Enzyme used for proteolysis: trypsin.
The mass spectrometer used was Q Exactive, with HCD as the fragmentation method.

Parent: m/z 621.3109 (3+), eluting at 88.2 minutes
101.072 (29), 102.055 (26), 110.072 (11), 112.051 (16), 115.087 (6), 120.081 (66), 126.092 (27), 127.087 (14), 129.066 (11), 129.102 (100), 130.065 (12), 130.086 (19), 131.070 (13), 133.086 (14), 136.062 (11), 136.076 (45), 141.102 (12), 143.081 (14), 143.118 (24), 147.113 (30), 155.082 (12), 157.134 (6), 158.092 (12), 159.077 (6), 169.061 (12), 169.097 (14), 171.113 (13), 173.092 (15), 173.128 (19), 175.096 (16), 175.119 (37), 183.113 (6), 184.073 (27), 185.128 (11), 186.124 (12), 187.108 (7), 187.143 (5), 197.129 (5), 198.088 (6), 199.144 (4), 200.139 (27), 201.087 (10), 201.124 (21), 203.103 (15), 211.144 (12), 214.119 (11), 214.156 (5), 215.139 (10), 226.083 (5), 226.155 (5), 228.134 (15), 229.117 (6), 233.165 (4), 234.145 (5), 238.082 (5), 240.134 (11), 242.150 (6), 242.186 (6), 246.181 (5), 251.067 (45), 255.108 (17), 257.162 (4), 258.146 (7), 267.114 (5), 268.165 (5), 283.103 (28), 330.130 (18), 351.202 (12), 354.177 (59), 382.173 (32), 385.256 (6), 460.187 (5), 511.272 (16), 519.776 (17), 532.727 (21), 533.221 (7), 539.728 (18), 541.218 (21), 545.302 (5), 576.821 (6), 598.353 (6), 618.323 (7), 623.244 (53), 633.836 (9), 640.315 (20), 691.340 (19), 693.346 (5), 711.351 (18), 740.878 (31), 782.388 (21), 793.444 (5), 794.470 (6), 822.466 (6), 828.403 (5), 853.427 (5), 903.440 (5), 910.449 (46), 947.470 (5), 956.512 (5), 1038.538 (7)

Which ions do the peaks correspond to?
354.18 → a5
910.45 → y9
175.12 → y1
382.17 → b5
740.88 → y14^2
101.07 → imm(Q)
283.10 → b4
102.06 → imm(E)
782.39 → y7
640.32 → y5
691.34 → y13^2
330.13 → internal VDD
711.35 → y6
255.11 → a4
519.78 → y10^2
511.27 → y4
169.06 → b2
158.09 → y1-17
110.07 → imm(H)
214.12 → internal GGV
633.84 → y12^2
1038.54 → y10
198.09 → a3
226.08 → b3
693.35 → y6-18
853.43 → y8
257.16 → internal KGA

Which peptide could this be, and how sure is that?
[-17.0265]-QGGGVVDDIKGAAAEAQHR (0.99)

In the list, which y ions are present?
y1, y4, y5, y6, y7, y8, y9, y10, y12, y13 and y14.

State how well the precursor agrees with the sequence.
That is an error of +1.6 ppm, since the calculated m/z is 621.3099.

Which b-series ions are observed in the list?
b2, b3, b4 and b5.

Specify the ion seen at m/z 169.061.
The peak at m/z 169.061 belongs to b2, i.e. the first 2 residues (QG), charge 1+.